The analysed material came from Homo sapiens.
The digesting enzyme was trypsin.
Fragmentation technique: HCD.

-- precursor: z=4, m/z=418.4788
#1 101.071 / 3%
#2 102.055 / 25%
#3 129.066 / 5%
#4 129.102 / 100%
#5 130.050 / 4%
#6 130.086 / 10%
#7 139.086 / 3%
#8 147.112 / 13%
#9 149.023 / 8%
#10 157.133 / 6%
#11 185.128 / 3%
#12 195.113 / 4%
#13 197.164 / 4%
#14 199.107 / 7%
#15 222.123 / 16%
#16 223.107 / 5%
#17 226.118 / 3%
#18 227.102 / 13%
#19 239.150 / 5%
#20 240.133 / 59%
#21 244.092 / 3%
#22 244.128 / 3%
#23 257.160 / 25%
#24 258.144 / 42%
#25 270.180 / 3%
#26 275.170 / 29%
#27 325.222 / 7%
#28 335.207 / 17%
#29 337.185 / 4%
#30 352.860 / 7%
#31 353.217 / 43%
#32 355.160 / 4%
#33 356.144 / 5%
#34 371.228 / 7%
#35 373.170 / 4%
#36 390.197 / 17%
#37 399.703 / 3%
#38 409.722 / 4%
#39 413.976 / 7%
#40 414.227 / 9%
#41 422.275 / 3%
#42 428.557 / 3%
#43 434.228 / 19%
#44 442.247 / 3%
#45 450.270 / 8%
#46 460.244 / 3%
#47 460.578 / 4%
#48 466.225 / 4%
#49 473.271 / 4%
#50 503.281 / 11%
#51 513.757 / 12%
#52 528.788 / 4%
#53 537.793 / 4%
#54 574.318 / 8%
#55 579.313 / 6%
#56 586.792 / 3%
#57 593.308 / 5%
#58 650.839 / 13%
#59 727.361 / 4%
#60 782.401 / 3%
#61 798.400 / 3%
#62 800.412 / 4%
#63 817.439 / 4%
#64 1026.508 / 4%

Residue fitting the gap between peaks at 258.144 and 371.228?
Taking the difference yields 113.084, in agreement with leucine or isoleucine (L/I), residue mass 113.084.

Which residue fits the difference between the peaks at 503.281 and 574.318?
A residue mass of 71.037, that of alanine (A), matches the observed gap of 71.037.

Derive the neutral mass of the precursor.
1669.886 Da, which is the difference m/z − 1.00728 multiplied by 4.

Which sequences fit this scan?
EKIPEEKDKALDQK
Probability correct: 0.99

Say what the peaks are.
147.112  y1
275.170  y2
390.197  y3
503.281  y4
574.318  y5
817.439  y7
473.271  y8²⁺
537.793  y9²⁺
650.839  y11²⁺
434.228  y11³⁺
258.144  b2
371.228  b3
129.102  y1-H2O
130.086  y1-NH3
257.160  y2-H2O
373.170  y3-NH3
800.412  y7-NH3
528.788  y9-H2O²⁺
593.308  y10-H2O²⁺
240.133  b2-H2O
353.217  b3-H2O
450.270  b4-H2O
579.313  b5-H2O
102.055  a1
413.976  p-H2O⁴⁺
157.133  int AL-CO
185.128  int AL
199.107  int PE-CO
227.102  int PE
244.092  int DQ
244.128  int KD
356.144  int PEE
727.361  int PEEKDK
101.071  Imm-Q
414.227  p-H2O⁴⁺ isotope

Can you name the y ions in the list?
y1, y2, y3, y4, y5, y7, y8, y9 and y11.

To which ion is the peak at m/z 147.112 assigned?
For m/z 147.112, the assignment is y1: the last residue (K), charge 1+.